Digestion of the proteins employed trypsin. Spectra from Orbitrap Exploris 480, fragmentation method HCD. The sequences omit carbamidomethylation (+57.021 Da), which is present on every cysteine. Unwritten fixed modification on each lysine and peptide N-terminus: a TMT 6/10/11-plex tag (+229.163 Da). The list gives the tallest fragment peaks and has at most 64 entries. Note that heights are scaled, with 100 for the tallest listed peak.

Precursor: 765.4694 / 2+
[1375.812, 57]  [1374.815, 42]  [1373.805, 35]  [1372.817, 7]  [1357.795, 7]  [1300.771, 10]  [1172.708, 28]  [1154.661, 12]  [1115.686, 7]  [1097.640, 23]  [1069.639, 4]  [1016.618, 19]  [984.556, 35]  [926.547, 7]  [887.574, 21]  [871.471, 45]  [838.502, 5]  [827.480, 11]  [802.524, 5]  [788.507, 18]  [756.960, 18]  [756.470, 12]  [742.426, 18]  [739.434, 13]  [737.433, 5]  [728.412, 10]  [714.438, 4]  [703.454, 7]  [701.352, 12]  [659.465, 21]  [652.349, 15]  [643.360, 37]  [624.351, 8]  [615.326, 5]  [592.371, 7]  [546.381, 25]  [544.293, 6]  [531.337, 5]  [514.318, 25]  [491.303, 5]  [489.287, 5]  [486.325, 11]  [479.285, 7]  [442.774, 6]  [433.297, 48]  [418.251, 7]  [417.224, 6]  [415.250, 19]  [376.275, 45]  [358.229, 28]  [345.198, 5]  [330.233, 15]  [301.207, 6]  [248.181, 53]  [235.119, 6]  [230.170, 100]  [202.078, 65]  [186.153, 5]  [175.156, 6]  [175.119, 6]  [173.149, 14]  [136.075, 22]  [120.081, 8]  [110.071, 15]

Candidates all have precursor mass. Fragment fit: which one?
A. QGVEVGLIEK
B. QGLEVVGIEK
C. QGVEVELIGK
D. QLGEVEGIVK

Candidate C, QGVEVELIGK.

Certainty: almost certain
Annotation: 376.275 y1 +K; 433.297 y2 +G; 546.381 y3 +I; 659.465 y4 +L; 788.507 y5 +E; 887.574 y6 +V; 1016.618 y7 +E; 1115.686 y8 +V; 1172.708 y9 +G; 358.229 b1 +Q; 415.250 b2 +G; 514.318 b3 +V; 643.360 b4 +E; 742.426 b5 +V; 871.471 b6 +E; 984.556 b7 +L; 1097.640 b8 +I; 1154.661 b9 +G; 330.233 a1; 486.325 a3; 714.438 a5; 1069.639 a8; 756.470 p-H2O^2; 756.960 p-NH3^2; 230.170 whole tag